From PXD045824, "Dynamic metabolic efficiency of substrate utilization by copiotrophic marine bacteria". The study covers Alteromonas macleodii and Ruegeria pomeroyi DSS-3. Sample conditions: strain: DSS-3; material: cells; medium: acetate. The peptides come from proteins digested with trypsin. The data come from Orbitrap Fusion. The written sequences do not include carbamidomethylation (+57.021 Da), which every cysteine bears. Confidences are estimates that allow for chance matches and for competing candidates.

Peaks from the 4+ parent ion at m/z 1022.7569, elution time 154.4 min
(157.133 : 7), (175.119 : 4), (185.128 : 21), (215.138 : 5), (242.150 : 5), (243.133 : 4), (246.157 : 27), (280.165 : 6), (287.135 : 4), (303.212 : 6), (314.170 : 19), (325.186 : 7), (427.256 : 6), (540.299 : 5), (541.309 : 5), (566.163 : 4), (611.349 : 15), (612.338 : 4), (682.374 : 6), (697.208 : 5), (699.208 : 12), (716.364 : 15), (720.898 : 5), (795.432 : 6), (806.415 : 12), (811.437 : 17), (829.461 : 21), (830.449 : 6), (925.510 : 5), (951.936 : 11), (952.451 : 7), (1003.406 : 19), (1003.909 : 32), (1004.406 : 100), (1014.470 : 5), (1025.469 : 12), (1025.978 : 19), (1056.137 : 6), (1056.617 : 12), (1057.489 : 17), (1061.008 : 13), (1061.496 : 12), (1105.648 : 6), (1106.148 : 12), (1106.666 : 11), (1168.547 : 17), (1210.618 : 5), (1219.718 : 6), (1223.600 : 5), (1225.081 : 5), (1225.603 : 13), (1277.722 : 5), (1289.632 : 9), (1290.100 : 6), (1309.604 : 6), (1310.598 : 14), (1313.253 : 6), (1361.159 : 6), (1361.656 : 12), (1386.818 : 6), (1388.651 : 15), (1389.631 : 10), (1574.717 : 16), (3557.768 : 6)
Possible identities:
1. LAELTGMLPVTIEAAEISQAFATGVADSMISSGSTGYDRK	strong
Formula: C176H287N45O62S2; Bonds covered: 15 of 39; Source protein: Bacterial extracellular solute-binding protein, family 7 (SPO3665, Q5LM98); Residues: 174-213; Taxon: Ruegeria pomeroyi; Order not fixed by the main ion series: L1-A2, T5-M7, P9-A15, S18-Q19, A22-V25, A26-D27, S28-I30, S31-D38, R39-K40
Peak annotations: 185.128 b2, 829.461 b8, 1025.978 y20++ isotope, 314.170 b3, 1057.489 y10, 1168.547 y23++, 811.437 b8-H2O, 1574.717 y15, 1388.651 y13, 716.364 b7, 1061.008 y21++, 1025.469 y20++, 951.936 y19++, 1289.632 y25++, 952.451 y9-H2O, 157.133 a2, 303.212 y2, 427.256 b4, 1225.081 y24++, 540.299 int PVTIE, 287.135 int SQA